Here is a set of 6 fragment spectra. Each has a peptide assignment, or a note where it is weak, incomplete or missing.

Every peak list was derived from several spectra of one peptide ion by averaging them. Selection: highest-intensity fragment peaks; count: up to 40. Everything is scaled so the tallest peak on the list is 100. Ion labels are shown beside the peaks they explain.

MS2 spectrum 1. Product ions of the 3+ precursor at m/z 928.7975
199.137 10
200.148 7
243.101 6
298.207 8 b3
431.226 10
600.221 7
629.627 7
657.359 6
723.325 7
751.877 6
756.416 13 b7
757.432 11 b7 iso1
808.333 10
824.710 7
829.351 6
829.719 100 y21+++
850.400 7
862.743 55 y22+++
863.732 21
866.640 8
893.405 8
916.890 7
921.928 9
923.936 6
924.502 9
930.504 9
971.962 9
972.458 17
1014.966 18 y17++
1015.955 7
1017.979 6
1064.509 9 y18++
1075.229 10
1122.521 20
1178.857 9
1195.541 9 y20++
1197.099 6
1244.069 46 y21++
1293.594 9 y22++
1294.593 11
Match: VVVPFDVSTPFQFDHAYYANLQAR
Estimated probability: 60%
Other contenders: something unlisted, probability 40%

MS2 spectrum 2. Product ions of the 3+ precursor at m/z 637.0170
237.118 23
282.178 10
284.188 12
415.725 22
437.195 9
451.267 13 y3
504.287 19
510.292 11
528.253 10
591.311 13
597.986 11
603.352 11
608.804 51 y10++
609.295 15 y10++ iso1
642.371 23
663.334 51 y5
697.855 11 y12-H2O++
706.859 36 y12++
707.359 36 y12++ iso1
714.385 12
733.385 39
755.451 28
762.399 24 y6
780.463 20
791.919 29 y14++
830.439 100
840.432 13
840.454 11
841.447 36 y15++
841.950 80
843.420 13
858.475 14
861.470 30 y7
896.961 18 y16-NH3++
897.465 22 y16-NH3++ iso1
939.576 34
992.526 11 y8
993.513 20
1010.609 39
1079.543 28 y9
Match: VQVGLPVHSMVVPDIYR
Estimated probability: 99%
Other contenders: none found
Explained intensity: 41%

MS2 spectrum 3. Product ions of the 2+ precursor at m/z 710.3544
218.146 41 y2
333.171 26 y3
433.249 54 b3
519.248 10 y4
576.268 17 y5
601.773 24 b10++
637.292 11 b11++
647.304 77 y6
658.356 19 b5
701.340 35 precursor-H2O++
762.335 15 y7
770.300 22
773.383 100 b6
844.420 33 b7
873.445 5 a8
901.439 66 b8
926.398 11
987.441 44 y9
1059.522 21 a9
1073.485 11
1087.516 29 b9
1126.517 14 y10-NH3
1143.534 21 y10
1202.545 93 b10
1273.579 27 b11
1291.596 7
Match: YIRPQDAGWDAK
Estimated probability: 99%
Other contenders: none found
Explained intensity: 94%

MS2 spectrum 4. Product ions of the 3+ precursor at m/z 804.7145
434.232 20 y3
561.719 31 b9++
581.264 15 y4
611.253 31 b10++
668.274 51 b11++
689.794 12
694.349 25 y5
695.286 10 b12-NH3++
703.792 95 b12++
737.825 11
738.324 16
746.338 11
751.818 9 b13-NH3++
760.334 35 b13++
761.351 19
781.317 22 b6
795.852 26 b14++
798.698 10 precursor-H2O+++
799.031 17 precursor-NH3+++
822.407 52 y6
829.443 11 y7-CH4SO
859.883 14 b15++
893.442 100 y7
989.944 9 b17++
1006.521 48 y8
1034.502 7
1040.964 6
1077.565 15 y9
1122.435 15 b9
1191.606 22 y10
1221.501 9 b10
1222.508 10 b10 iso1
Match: YHHEVDPDEVNALAQLM(+15.99)TWK
Estimated probability: 85%
Other contenders: YHHEVDPDEVNALAQLMTW(+15.99)K, probability 10%
Explained intensity: 90%
Protein: Glutamate dehydrogenase (GDH1, Q43260)

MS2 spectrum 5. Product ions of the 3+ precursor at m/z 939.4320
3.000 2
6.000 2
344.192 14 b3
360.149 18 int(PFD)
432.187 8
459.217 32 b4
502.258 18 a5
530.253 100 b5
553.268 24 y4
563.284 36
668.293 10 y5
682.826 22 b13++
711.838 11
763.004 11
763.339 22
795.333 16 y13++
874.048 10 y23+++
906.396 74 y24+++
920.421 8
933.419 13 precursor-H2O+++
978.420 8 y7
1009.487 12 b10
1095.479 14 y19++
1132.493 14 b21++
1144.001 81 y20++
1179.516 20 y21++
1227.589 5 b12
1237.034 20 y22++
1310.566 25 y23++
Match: VPFDAPPVADFAHGGTC(+57.02)VYFDGWYK
Estimated probability: 90%
Other contenders: none found
Explained intensity: 84%

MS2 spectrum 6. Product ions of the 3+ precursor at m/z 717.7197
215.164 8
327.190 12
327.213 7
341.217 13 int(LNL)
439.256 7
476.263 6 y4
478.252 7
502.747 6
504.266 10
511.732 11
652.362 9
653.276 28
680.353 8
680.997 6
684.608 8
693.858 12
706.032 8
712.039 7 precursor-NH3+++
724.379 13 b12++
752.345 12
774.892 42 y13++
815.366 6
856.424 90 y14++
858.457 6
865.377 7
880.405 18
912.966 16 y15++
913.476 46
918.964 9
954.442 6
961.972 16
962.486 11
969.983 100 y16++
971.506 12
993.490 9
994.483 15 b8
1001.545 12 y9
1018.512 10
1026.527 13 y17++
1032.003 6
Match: VLNLYYNNRPVTDLSELK
Estimated probability: 99%
Other contenders: none found
Explained intensity: 50%

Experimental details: The sample derives from Zea mays. Ions fragmented via CID.